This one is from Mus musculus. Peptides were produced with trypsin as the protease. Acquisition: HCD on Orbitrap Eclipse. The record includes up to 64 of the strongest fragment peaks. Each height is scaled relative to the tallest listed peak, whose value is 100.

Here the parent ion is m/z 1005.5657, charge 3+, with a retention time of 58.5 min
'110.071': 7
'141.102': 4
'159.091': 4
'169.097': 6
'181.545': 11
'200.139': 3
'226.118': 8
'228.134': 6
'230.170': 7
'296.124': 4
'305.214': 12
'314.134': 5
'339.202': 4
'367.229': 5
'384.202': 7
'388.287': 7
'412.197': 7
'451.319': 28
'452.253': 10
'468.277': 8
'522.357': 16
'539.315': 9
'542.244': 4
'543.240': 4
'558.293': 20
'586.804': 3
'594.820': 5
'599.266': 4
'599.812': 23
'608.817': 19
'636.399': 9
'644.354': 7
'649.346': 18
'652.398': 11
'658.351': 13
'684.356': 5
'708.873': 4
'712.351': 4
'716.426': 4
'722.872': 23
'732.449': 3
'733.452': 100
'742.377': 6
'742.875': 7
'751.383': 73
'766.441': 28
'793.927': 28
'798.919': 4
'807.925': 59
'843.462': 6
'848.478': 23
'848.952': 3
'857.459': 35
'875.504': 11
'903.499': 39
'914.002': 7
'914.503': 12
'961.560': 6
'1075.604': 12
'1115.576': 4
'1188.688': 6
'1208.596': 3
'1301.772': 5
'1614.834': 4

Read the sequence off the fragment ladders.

The precursor is at m/z 1005.5657, its charge is 3+, and its neutral mass is 3013.675 Da.

y series, read from the C-terminus, beginning at water plus a proton (19.018):
y1 451.319: +432.301 = K(+304.21)
y2 522.357: +71.038 = A
y3 636.399: +114.042 = N
y4 733.452: +97.053 = P
y5 848.478: +115.026 = D
y6 961.560: +113.082 = L/I
y7 1075.604: +114.044 = N
y8 1188.688: +113.084 = L/I
y9 1301.772: +113.084 = L/I
From the last y ion up to MH+: 1712.91 = a gap, not read here

b fragments, read from the N-terminus, starting with one proton (1.007):
b1 468.277: +467.270 = Y with the terminal +304.21
b2 539.315: +71.038 = A
b3 652.398: +113.083 = L/I
b4 766.441: +114.043 = N
b5 903.499: +137.058 = H
b7 1115.576: +212.077 = a mass that would fit D + P
b? 1614.834: +499.258 = a gap, not read here

From b 1614.834, y 1301.772 and the neutral mass: 99.08 = V

Together the steps give (+304.21)-YALNH[212.077 Da][499.258 Da]VLLNLDPNAK(+304.21), with each open stretch written as its mass. Read L as L or I.

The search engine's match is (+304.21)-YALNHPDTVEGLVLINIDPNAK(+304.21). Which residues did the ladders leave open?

Gap 212.077 -> PD (212.080)
Gap 499.258 -> TVEGL (499.264)
Total: 3013.673 Da calculated, 3013.675 Da from the precursor.

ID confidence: 0.99
Annotation:
  110.071 Imm-H
  200.139 internal-LN-CO
  228.134 internal-LN
  296.124 internal-PDT-H2O
  305.214 intact tag
  314.134 internal-PDT
  367.229 y4²⁺
  451.319 y1
  452.253 b5²⁺
  468.277 b1
  522.357 y2
  539.315 b2
  542.244 internal-PDTVE
  558.293 b7²⁺
  599.266 internal-PDTVEG
  599.812 b8-H2O²⁺
  608.817 b8²⁺
  636.399 y3
  649.346 b9-H2O²⁺
  652.398 b3
  658.351 b9²⁺
  716.426 y4-NH3
  722.872 b10²⁺
  733.452 y4
  742.377 b11-H2O²⁺
  742.875 b11-NH3²⁺
  751.383 b11²⁺
  766.441 b4
  798.919 b12-H2O²⁺
  807.925 b12²⁺
  848.478 y5
  848.952 b13-NH3²⁺
  857.459 b13²⁺
  875.504 a5
  903.499 b5
  914.002 b14²⁺
  914.503 b14²⁺ isotope
  961.560 y6
  1075.604 y7
  1115.576 b7
  1188.688 y8
  1301.772 y9
  1614.834 b12